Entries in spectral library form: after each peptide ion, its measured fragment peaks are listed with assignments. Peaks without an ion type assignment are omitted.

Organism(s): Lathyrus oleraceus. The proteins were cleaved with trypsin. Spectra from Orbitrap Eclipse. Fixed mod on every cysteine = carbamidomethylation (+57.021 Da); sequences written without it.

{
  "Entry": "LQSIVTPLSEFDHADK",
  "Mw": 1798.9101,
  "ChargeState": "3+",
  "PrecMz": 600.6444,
  "peakList": [[120.081, 27, "immonium F"], [129.102, 9, "y1-H2O"], [130.086, 6, "y1-NH3"], [147.113, 7, "y1"], [173.128, 75, "int SI-CO"], [183.149, 26, "int PL-CO"], [185.165, 6, "int IV-CO"], [201.123, 61, "int SI"], [211.145, 9, "int PL"], [213.160, 6, "int IV"], [225.124, 28, "b2-NH3"], [242.150, 45, "b2"], [262.140, 6, "y2"], [300.192, 22, "int SIV"], [311.172, 21, "b3-H2O"], [329.183, 16, "b3"], [333.178, 9, "y3"], [401.240, 14, "int SIVT"], [424.258, 7, "b4-H2O"], [470.237, 35, "y4"], [474.709, 6, "y8²⁺"], [570.772, 9, "y10-H2O²⁺"], [579.776, 63, "y10²⁺"], [585.264, 13, "y5"], [624.370, 10, "b6-H2O"], [630.300, 26, "y11²⁺"], [689.316, 6, "int PLSEFD"], [732.333, 25, "y6"], [861.381, 17, "y7"], [930.401, 8, "y8-H2O"], [948.406, 86, "y8"], [1061.491, 22, "y9"], [1140.534, 11, "y10-H2O"], [1158.542, 100, "y10"], [1259.589, 25, "y11"], [1358.658, 10, "y12"], [1359.669, 12, "y12+i"]]
}
ID confidence: 0.99

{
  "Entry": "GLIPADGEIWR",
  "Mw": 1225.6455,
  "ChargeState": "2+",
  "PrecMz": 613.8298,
  "peakList": [[86.096, 14, "immonium L/I"], [141.101, 9, "int PA-CO"], [143.117, 10, "a2"], [169.096, 6, "int PA"], [171.112, 5, "b2"], [175.118, 4, "y1"], [284.124, 5, "int PAD"], [284.197, 3, "b3"], [344.170, 1, "y2-NH3"], [361.198, 2, "y2"], [457.254, 1, "y3-NH3"], [463.230, 2, "y8-H2O²⁺"], [470.188, 3, "int PADGE"], [472.235, 63, "y8²⁺"], [474.282, 5, "y3"], [528.777, 2, "y9²⁺"], [583.273, 2, "int PADGEI"], [603.323, 1, "y4"], [660.347, 24, "y5"], [775.374, 28, "y6"], [846.410, 27, "y7"], [926.441, 2, "y8-NH3"], [943.463, 100, "y8"], [1056.549, 1, "y9"]]
}
ID confidence: 0.99

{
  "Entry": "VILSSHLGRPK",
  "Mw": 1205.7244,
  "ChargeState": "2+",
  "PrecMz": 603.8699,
  "peakList": [[86.096, 11, "immonium L/I"], [110.071, 3, "immonium H"], [129.102, 6, "y1-H2O"], [147.113, 3, "y1"], [185.165, 84, "a2"], [201.123, 3, "int LS"], [213.160, 53, "b2"], [225.098, 3, "int SH"], [226.155, 3, "y2-H2O"], [244.165, 13, "y2"], [326.244, 12, "b3"], [354.219, 17, "y6²⁺"], [388.731, 3, "y7-H2O²⁺"], [397.735, 13, "y7²⁺"], [400.266, 3, "y3"], [413.276, 4, "b4"], [425.214, 5, "int LSSH"], [432.246, 4, "y8-H2O²⁺"], [441.251, 38, "y8²⁺"], [457.288, 43, "y4"], [482.293, 8, "b9²⁺"], [488.788, 11, "y9-H2O²⁺"], [489.281, 3, "y9-NH3²⁺"], [497.793, 100, "y9²⁺"], [545.331, 3, "y10-H2O²⁺"], [570.372, 37, "y5"], [594.864, 18, "precursor-H2O²⁺"], [595.356, 5, "precursor-NH3²⁺"], [609.372, 6, "a6"], [619.357, 5, "b6-H2O"], [637.363, 11, "b6"], [707.430, 38, "y6"], [722.455, 3, "a7"], [750.446, 9, "b7"], [794.462, 38, "y7"], [863.481, 4, "y8-H2O"], [864.472, 5, "y8-NH3"], [881.493, 87, "y8"], [963.569, 13, "b9"], [976.565, 5, "y9-H2O"], [977.549, 5, "y9-NH3"], [994.576, 89, "y9"], [1107.656, 3, "y10"]]
}
ID confidence: 0.99